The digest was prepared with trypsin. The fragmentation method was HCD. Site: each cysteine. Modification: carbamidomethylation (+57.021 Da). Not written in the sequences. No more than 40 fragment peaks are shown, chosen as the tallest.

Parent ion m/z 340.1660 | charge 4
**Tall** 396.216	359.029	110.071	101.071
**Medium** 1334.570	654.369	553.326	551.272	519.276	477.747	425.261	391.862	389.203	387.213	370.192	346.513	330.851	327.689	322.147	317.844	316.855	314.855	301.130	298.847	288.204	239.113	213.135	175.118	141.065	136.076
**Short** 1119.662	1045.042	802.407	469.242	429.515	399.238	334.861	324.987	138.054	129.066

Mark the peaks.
{"y_1 +R": 175.118, "y_2 +L": 288.204, "y_3 +H": 425.261, "y_3++": 213.135, "y_4 +Q": 553.326, "y_5 +T": 654.369, "y_5++": 327.689, "y_6++ +H": 396.216, "y_7++ +Y": 477.747, "y_8++ +M(+15.99)": 551.272, "y_6-H2O++": 387.213, "y_7-NH3++": 469.242, "b_3-H2O": 239.113, "a_1": 101.071, "internal-GA": 129.066, "internal-YH": 301.130, "H immonium": 110.071, "Y immonium": 136.076}

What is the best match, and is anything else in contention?
QGAM(+15.99)YHTQHLR, secure